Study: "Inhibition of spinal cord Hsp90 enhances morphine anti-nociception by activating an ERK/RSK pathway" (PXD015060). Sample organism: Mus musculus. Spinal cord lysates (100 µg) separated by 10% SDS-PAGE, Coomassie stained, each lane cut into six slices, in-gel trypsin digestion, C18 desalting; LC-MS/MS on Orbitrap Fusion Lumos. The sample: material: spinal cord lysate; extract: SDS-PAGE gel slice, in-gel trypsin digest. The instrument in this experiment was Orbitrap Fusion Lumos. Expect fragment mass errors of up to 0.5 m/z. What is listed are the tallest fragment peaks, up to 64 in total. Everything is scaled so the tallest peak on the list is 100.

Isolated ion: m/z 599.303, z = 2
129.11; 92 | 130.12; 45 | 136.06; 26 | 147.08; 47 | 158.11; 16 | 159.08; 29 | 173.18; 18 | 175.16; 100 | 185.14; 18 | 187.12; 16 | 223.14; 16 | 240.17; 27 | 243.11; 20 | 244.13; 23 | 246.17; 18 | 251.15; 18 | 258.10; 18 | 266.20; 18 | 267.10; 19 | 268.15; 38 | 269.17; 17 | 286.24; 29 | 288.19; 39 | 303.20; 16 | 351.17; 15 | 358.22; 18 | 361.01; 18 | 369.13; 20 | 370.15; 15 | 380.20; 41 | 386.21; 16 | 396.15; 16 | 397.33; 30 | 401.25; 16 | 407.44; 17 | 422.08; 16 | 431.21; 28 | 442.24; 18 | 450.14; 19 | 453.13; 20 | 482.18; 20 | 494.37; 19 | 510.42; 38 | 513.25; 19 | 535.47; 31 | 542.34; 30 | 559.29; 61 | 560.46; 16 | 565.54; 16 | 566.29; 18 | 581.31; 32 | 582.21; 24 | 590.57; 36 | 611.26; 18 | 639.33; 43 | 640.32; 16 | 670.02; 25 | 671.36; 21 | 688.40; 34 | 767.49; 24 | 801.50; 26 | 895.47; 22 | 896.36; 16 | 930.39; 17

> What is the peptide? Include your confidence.
[-17.0265]-QRELEQQQR - 99%

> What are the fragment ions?
175.16 → y1
559.29 → y4
639.33 → b5
380.20 → b3-NH3
510.42 → b4
268.15 → b2
590.57 → p-H2O^2+
688.40 → y5
397.33 → b3
542.34 → y4-NH3
286.24 → y2-NH3
431.21 → y3
240.17 → a2
801.50 → y6
767.49 → b6
895.47 → b7
671.36 → y5-NH3
251.15 → b2-NH3
930.39 → y7
401.25 → y6^2+
158.11 → y1-NH3
640.32 → b5 isotope
303.20 → y2
896.36 → b7 isotope
560.46 → y4 isotope